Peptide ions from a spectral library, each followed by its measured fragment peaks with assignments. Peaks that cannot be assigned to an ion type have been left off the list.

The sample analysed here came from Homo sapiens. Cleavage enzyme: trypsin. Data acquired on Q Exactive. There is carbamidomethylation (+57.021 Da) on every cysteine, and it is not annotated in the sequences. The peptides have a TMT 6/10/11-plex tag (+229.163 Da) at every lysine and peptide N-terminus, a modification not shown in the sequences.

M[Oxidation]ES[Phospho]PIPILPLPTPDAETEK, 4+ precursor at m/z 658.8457
230.17	80	tag ion
284.12	19	PDA internal
324.23	18	IPI internal
376.27	100	y1
413.16	11	PDAE internal
421.28	11	PIPI internal
487.31	10	y2-H2O
505.32	36	y2
575.27	49	b3-H3PO4
606.36	50	y3
717.40	16	y4-H2O
735.40	21	y4
785.41	16	b5-H3PO4
806.45	16	y5
819.38	11	b5-CH4SO
855.39	15	a5
883.38	20	b5
921.46	10	y6
1018.53	13	y7
1216.62	11	y9
Estimated confidence: very strong, 99%